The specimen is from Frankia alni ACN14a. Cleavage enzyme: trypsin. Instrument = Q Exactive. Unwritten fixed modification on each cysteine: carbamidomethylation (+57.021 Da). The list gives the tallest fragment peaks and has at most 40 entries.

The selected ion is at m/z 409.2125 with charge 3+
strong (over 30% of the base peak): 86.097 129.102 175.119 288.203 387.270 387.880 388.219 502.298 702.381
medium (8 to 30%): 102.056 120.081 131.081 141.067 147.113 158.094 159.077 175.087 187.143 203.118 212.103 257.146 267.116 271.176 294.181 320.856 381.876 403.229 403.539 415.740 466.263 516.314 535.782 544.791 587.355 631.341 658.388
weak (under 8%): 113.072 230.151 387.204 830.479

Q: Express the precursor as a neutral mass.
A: In daltons, 1224.616, from (m/z − 1.00728) × 3.

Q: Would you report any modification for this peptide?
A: Yes: oxidation on M1.

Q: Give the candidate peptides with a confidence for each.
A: {"M(ox)FTKAEDVLR": "very strong"}

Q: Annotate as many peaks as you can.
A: y_1 175.119, y_2 288.203, y_3 387.270, y_4 502.298, y_5 631.341, y_6 702.381, y_7 830.479, y_7^2 415.740, y_8^2 466.263, y_1-NH3 158.094, y_2-NH3 271.176, a_2 267.116, p-CH4SO^3 387.880, p-NH3^3 403.539, internal TK 230.151, immonium L/I 86.097, immonium E 102.056, immonium F 120.081

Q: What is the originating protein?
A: Glutamine synthetase (glnA, Q0RFE4), residues 1 to 10 (other genes whose proteins hold it: 1).